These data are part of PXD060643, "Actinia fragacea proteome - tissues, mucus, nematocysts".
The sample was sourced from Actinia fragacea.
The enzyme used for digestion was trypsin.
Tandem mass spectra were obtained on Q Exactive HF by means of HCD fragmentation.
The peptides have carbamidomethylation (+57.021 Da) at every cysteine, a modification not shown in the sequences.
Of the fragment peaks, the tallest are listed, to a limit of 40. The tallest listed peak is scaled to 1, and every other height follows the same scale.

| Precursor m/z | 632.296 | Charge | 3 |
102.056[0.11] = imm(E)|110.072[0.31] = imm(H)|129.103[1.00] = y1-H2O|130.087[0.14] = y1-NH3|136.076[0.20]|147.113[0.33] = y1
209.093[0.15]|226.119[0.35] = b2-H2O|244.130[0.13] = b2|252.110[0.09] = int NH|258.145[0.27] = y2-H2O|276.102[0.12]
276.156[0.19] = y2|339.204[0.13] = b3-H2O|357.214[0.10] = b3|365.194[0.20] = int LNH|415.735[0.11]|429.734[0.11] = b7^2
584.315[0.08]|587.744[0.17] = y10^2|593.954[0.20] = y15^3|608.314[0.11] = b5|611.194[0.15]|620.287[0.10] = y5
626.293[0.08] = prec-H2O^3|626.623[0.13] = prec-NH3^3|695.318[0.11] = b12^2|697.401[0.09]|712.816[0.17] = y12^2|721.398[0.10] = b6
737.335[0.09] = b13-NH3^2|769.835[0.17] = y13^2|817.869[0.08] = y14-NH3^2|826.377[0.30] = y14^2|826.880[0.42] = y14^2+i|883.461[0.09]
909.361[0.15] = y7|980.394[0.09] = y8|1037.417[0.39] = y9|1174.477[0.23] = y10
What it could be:
#1 DKLNHLHGACENTEEK: 0.99
Formula: C77H123N25O29S; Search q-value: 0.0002; Protein: Myosin-9-like (LOC116295300, A0A6P8I228); Position in protein: 77-92